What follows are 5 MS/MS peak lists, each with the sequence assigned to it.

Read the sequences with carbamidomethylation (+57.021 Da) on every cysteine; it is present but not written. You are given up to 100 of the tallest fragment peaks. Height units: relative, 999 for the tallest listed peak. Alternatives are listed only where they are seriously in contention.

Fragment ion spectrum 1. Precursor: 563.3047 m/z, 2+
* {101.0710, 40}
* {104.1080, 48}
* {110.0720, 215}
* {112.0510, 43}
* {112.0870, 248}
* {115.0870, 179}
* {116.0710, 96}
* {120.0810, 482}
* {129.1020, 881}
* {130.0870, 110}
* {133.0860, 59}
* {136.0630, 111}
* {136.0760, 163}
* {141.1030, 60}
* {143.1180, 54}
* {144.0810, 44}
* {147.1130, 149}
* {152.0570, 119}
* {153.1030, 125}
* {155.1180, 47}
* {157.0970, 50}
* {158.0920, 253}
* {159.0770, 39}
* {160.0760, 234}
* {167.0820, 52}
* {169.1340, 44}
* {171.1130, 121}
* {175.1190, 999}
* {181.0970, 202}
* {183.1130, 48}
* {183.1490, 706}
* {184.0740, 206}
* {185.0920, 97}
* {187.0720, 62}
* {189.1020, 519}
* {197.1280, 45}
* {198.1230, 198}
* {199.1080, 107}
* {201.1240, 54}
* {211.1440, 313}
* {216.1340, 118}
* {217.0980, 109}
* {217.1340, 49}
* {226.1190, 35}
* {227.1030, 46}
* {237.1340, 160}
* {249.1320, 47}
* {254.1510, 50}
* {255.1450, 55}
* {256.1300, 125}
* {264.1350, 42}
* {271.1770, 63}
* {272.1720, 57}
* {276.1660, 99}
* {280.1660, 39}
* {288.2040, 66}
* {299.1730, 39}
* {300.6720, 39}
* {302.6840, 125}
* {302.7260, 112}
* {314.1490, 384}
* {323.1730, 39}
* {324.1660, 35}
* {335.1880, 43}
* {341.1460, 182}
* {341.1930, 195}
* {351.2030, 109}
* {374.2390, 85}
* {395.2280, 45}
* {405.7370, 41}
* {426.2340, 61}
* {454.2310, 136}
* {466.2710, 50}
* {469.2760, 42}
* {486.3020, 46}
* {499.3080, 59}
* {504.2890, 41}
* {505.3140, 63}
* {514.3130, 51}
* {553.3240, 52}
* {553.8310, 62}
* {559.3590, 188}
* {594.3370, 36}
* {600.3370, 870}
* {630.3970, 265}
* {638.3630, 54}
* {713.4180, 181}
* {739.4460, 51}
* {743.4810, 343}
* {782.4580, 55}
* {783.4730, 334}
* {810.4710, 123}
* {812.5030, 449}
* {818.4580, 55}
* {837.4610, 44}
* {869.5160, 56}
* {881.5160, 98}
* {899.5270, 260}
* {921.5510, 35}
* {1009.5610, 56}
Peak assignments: 112.0870 (imm. R-NH3), 158.0920 (y1-NH3), 175.1190 (y1), 198.1230 (b2-H2O), 199.1080 (b2-NH3), 216.1340 (b2), 271.1770 (y2-NH3), 288.2040 (y2), 469.2760 (b5-H3PO4), 559.3590 (y5), 630.3970 (y6), 743.4810 (y7), 812.5030 (y8-H3PO4), 899.5270 (y9-H3PO4)
Interpretation: KSS[+79.9663]LASLALR (99%)

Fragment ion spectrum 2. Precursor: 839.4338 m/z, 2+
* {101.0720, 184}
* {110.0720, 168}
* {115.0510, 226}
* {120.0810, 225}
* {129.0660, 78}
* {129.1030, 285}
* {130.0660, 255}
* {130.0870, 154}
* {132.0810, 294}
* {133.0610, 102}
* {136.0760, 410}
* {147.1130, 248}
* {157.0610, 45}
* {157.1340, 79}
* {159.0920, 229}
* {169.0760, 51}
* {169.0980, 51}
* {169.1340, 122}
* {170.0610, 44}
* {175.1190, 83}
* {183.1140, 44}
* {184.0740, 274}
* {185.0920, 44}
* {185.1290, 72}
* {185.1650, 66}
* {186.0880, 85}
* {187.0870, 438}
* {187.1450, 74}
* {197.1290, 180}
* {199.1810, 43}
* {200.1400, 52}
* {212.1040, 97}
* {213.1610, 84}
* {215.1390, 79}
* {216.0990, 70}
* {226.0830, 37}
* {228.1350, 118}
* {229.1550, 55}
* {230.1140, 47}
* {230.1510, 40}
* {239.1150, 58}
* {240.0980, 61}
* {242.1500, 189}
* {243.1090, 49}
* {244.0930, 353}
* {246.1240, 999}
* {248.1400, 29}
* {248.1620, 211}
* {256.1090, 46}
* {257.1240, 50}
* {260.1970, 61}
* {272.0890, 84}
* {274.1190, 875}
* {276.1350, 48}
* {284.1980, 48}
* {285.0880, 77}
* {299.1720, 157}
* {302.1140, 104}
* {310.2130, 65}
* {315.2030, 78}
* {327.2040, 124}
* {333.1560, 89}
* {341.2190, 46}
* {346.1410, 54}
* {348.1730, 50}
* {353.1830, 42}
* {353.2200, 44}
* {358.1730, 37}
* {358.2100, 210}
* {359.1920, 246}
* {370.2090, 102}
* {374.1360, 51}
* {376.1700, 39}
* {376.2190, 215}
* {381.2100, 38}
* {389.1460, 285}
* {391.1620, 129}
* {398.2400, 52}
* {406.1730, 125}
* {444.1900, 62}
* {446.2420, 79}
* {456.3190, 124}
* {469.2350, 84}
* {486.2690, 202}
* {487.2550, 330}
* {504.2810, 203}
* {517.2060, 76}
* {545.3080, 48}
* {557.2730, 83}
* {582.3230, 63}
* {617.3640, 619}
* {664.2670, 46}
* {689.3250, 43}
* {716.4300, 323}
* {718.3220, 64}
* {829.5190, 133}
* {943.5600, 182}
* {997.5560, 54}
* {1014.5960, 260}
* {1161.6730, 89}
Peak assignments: 101.0720 (imm. Q), 120.0810 (imm. F), 129.1030 (y1-H2O), 130.0870 (y1-NH3), 147.1130 (y1), 159.0920 (imm. W), 185.1650 (internal LV-CO), 186.0880 (internal AN), 200.1400 (internal NL-CO), 212.1040 (internal QT-H2O), 213.1610 (internal LV), 216.0990 (internal DQ-CO), 228.1350 (internal NL), 230.1140 (internal QT), 230.1510 (y2-H2O), 242.1500 (internal LQ), 244.0930 (internal DQ), 246.1240 (a2), 248.1400 (internal QF-CO), 248.1620 (y2), 256.1090 (b2-H2O), 257.1240 (internal QQ), 274.1190 (b2), 276.1350 (internal QF), 299.1720 (internal ANL), 302.1140 (internal WD), 327.2040 (internal NLV), 333.1560 (internal FAN), 341.2190 (internal VLQ), 358.1730 (internal QQT), 358.2100 (y3-H2O), 359.1920 (y3-NH3), 370.2090 (internal LQQ), 376.2190 (y3), 389.1460 (b3), 391.1620 (internal DQF), 398.2400 (internal ANLV), 446.2420 (internal FANL), 486.2690 (y4-H2O), 487.2550 (y4-NH3), 504.2810 (y4), 517.2060 (b4), 617.3640 (y5), 664.2670 (b5), 716.4300 (y6), 829.5190 (y7), 943.5600 (y8), 1014.5960 (y9), 1161.6730 (y10)
Interpretation: SWDQFANLVLQQTK (99%)

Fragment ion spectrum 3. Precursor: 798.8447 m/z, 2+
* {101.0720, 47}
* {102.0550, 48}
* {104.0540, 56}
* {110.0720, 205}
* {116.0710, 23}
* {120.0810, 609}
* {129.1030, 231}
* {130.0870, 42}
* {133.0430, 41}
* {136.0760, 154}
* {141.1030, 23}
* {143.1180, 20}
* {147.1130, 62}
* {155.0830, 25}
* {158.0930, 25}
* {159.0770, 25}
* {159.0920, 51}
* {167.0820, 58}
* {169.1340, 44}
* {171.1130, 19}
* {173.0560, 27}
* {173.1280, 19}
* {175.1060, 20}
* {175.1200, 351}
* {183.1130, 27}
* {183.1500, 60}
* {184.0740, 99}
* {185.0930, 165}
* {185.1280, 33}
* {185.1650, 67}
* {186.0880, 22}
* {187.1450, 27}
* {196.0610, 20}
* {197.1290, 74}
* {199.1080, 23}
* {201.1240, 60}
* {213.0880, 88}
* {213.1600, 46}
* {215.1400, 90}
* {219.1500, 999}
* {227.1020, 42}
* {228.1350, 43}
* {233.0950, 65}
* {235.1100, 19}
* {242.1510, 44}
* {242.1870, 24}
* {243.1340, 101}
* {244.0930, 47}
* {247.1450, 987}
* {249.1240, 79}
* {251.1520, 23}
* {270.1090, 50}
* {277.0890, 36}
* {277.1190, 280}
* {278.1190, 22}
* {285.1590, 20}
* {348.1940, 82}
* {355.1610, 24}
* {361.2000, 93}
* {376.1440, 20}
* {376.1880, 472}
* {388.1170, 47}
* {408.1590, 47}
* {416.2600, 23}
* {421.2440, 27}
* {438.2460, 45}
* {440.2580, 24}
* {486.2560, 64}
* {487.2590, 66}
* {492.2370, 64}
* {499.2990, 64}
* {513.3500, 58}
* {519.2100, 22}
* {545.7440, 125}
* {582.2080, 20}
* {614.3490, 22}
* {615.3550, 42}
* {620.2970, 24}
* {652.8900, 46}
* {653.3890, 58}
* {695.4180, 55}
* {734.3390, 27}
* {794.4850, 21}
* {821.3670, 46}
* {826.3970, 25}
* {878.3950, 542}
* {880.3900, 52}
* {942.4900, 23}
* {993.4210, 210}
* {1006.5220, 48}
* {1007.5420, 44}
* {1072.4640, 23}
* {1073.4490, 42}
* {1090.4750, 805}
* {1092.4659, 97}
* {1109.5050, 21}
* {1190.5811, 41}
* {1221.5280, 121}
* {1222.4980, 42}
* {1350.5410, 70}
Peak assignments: 101.0720 (imm. Q), 102.0550 (imm. E), 104.0540 (imm. M), 120.0810 (imm. F), 158.0930 (y1-NH3), 159.0920 (imm. W), 173.0560 (internal DG), 175.1200 (y1), 185.0930 (internal PD-CO), 213.0880 (internal PD), 219.1500 (a2), 247.1450 (b2), 249.1240 (internal FE-CO), 270.1090 (internal PDG), 277.1190 (internal FE), 348.1940 (a3), 361.2000 (y2), 376.1880 (b3), 408.1590 (internal FEM), 492.2370 (y3), 545.7440 (y9^2), 620.2970 (y4), 734.3390 (y5), 821.3670 (y6), 878.3950 (y7), 993.4210 (y8), 1072.4640 (y9-H2O), 1073.4490 (y9-NH3), 1090.4750 (y9), 1221.5280 (y10), 1350.5410 (y11)
Interpretation: VFEMPDGSNQMWR (90%)

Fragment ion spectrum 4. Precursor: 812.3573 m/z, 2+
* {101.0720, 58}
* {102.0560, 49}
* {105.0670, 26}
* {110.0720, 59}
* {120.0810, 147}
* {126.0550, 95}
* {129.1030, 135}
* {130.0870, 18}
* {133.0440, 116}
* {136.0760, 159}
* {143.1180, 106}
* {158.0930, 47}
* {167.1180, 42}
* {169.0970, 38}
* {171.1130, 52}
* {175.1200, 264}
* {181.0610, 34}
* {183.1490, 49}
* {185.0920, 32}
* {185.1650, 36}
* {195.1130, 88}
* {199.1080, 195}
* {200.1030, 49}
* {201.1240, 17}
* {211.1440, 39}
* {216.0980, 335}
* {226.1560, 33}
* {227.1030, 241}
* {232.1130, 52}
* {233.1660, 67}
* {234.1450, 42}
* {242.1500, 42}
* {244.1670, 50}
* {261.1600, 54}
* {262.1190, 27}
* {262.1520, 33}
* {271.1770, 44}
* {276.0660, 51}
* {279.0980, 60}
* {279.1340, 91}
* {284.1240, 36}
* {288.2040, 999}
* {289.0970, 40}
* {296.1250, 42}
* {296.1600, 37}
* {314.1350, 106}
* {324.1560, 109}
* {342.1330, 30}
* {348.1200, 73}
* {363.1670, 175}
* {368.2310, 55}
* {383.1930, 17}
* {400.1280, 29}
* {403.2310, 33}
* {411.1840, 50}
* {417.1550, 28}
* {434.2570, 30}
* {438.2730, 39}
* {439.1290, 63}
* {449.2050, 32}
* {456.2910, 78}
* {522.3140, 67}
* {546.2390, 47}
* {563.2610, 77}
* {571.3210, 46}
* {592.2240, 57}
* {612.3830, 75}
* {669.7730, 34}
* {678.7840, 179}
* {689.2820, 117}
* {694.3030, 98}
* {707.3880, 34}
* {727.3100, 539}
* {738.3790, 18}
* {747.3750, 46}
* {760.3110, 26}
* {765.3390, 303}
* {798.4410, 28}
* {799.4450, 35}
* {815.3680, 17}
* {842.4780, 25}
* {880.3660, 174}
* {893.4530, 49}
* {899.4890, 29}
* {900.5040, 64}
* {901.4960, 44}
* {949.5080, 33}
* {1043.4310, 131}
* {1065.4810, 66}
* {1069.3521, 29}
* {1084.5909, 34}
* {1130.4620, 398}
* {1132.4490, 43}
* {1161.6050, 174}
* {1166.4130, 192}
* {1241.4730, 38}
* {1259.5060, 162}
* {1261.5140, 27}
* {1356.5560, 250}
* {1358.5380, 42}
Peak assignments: 102.0560 (imm. E), 133.0440 (imm. C(cam)), 136.0760 (imm. Y), 143.1180 (a2), 158.0930 (y1-NH3), 167.1180 (internal PP-CO), 171.1130 (b2), 175.1200 (y1), 195.1130 (internal PP), 199.1080 (internal PE-CO), 227.1030 (internal PE), 271.1770 (y2-NH3), 276.0660 (internal CD), 279.0980 (internal YD), 288.2040 (y2), 296.1250 (internal PES-H2O), 314.1350 (internal PES), 324.1560 (internal PPE), 403.2310 (y3), 546.2390 (y4-NH3), 563.2610 (y4), 592.2240 (internal PESYD), 669.7730 (y11-H2O^2), 678.7840 (y11^2), 689.2820 (internal PPESYD), 694.3030 (y5), 727.3100 (y12^2), 765.3390 (y6), 880.3660 (y7), 1043.4310 (y8), 1130.4620 (y9), 1259.5060 (y10), 1356.5560 (y11)
Interpretation: AVPPESYDAMCDLR (99%)

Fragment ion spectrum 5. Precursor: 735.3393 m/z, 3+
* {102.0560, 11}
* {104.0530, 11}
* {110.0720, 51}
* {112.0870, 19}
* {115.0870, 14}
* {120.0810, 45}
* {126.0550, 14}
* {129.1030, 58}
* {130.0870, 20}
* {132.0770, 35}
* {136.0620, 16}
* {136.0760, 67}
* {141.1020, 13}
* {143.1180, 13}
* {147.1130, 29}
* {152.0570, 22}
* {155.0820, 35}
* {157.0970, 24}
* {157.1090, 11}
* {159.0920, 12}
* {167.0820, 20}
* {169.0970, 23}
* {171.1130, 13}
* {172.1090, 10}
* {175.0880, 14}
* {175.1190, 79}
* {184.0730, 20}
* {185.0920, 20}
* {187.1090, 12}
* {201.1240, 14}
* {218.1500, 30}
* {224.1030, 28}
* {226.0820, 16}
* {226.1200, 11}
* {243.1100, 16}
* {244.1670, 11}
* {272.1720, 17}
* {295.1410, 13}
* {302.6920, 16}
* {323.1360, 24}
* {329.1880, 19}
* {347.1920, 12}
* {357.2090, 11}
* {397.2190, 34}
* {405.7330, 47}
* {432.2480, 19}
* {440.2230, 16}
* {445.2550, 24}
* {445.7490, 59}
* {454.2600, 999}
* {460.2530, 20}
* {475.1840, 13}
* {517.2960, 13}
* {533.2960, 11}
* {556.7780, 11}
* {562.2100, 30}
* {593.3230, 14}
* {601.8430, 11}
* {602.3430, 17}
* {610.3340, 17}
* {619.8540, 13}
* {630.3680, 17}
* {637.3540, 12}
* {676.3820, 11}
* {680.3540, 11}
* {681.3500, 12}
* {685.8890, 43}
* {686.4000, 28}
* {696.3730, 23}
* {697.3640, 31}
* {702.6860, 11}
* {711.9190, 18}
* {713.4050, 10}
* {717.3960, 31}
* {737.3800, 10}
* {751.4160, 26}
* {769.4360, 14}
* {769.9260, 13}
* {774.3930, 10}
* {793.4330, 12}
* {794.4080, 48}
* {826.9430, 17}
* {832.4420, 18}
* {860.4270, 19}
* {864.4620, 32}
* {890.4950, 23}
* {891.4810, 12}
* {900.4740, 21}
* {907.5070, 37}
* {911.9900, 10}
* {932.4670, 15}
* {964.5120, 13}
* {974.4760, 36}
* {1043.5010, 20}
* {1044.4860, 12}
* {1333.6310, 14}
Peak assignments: 104.0530 (imm. M), 110.0720 (imm. H), 112.0870 (imm. R-NH3), 120.0810 (imm. F), 157.1090 (y1-H2O), 175.1190 (y1), 226.0820 (b2-NH3), 243.1100 (b2), 323.1360 (b3-NH3), 533.2960 (y5), 593.3230 (b5), 630.3680 (y6), 702.6860 (precursor-H3PO4^3), 717.3960 (y7), 864.4620 (y8), 932.4670 (y18-H3PO4^2)
Interpretation: NQPPRPGS[+79.9663]AM[+15.9949]AHFSPVGTTR (85%)

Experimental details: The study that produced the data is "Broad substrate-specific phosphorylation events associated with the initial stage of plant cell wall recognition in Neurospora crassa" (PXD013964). In terms of species, the sample is from Neurospora crassa. The protease here was trypsin. The mass spectrometer used for acquisition was Q Exactive.